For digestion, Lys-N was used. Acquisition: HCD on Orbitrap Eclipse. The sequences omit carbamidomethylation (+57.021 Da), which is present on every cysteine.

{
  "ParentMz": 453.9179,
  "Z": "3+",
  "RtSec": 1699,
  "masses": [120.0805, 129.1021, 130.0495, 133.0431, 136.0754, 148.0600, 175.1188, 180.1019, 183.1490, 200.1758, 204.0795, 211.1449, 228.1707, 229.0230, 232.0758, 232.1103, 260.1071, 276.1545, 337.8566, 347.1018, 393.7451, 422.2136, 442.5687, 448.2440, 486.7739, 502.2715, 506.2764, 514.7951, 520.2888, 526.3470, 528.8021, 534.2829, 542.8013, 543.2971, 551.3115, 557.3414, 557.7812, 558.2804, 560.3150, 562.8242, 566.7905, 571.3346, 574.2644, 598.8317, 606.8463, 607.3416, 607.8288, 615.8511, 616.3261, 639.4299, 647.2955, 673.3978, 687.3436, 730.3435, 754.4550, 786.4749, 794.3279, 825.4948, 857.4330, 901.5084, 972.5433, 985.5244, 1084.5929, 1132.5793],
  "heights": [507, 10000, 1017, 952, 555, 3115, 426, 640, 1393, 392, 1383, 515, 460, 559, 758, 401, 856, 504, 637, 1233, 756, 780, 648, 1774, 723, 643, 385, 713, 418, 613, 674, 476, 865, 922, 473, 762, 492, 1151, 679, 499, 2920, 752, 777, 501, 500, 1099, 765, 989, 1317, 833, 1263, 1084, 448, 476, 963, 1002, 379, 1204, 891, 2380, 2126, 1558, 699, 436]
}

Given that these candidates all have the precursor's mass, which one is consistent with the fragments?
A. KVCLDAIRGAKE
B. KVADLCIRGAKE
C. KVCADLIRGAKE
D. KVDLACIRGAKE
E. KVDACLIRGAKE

Pick C, KVCADLIRGAKE.

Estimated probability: 0.99
Peak annotations:
148.0600: y1
276.1545: y2
560.3150: y5
673.3978: y6
786.4749: y7
393.7451: y7++
901.5084: y8
972.5433: y9
486.7739: y9++
1132.5793: y10
566.7905: y10++
616.3261: y11++
228.1707: b2
574.2644: b5
687.3436: b6
1084.5929: b10
542.8013: b10++
606.8463: b11++
130.0495: y1-H2O
557.7812: y10-H2O++
558.2804: y10-NH3++
211.1449: b2-NH3
534.2829: b10-NH3++
200.1758: a2
448.2440: precursor-NH3+++
204.0795: int CA-CO
232.0758: int CA
232.1103: int VC-CO
260.1071: int VC
347.1018: int CAD
133.0431: imm(C(cam))